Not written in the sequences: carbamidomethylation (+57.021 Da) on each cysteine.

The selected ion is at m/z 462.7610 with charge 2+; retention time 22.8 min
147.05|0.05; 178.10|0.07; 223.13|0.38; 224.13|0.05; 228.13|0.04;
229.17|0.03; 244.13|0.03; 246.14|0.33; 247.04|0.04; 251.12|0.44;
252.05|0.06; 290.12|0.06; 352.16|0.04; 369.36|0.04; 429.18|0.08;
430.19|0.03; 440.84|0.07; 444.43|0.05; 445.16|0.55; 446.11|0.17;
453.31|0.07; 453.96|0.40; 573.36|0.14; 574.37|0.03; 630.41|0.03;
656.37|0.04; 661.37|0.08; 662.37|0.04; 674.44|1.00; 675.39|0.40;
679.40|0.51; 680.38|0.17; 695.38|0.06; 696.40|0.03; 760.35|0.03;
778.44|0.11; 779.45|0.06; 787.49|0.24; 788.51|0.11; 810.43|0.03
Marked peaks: 147.05 y1 +K | 246.14 y2 +V | 573.36 y5 +PTE | 674.44 y6 +T | 787.49 y7 +I | 251.12 b2 +HI | 352.16 b3 +T | 679.40 b6 +PTE | 778.44 b7 +V | 228.13 y2-H2O | 656.37 y6-H2O | 661.37 b6-H2O | 760.35 b7-H2O | 223.13 a2 | 453.96 precursor-H2O++ | 574.37 y5 isotope | 662.37 b6-H2O isotope | 675.39 y6 isotope | 680.38 b6 isotope | 779.45 b7 isotope | 788.51 y7 isotope
Top candidate: HITPTEVK - 0.99
Modifications: none; Theoretical neutral mass: 923.5076 Da; Precursor mass error: -0.2 ppm; Intensity explained: 75%; Precursor neutral mass: 923.507 Da; Order not fixed by the main ion series: P4-E6

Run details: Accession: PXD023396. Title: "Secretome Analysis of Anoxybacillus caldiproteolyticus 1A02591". Organism: Thermaerobacillus caldiproteolyticus. Recorded for this sample: strain: 1A02591; material: culture supernatant (secretome); medium: casein medium (0.3% casein, 0.2% yeast extract, artificial seawater, pH 7.5); time: 12 h growth at 55°C; extract: TCA/acetone precipitated proteins, trypsin digest; genome: JAEILW000000000. Proteins were subjected to digestion with trypsin. MS2 spectra: CID, acquired on LTQ Orbitrap Elite. Expect fragment mass errors of up to 0.5 m/z.